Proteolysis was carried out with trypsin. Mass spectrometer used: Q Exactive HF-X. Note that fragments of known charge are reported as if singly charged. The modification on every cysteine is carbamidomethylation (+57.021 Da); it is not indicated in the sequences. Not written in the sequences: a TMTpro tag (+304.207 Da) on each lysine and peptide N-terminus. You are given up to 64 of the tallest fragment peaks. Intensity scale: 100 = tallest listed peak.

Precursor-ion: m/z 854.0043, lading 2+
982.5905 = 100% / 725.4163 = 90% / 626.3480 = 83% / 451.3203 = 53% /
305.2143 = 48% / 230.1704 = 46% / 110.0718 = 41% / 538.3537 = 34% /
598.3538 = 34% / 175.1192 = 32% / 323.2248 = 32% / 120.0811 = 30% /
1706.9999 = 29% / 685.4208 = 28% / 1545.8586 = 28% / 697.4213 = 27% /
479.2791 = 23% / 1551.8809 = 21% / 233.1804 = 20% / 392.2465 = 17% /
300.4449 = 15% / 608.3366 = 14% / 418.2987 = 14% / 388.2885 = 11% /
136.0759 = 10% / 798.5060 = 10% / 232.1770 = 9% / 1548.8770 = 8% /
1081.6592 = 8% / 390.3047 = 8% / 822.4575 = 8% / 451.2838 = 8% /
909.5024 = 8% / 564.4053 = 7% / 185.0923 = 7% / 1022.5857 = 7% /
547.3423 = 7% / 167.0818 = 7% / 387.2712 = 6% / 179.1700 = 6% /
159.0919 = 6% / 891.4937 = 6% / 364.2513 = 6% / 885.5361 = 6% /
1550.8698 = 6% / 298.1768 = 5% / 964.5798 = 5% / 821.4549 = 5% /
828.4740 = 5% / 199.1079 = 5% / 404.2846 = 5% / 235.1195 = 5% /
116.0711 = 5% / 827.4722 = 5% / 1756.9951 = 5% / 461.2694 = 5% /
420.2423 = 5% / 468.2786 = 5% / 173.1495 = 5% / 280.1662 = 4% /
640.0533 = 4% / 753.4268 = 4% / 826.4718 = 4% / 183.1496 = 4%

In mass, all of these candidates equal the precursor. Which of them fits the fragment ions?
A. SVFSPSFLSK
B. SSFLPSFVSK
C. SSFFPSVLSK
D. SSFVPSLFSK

SSFVPSLFSK, listed as D.

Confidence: 99%
Assigned peaks: 451.3203 y1 | 538.3537 y2 | 685.4208 y3 | 798.5060 y4 | 885.5361 y5 | 982.5905 y6 | 1081.6592 y7 | 392.2465 b1 | 479.2791 b2 | 626.3480 b3 | 725.4163 b4 | 909.5024 b6 | 1022.5857 b7 | 964.5798 y6-H2O | 461.2694 b2-H2O | 608.3366 b3-H2O | 891.4937 b6-H2O | 364.2513 a1 | 451.2838 a2 | 598.3538 a3 | 697.4213 a4 | 1706.9999 precursor | 167.0818 PS-H2O internal | 185.0923 PS internal | 280.1662 PSL-H2O internal | 298.1768 PSL internal | 120.0811 F immonium | 305.2143 intact tag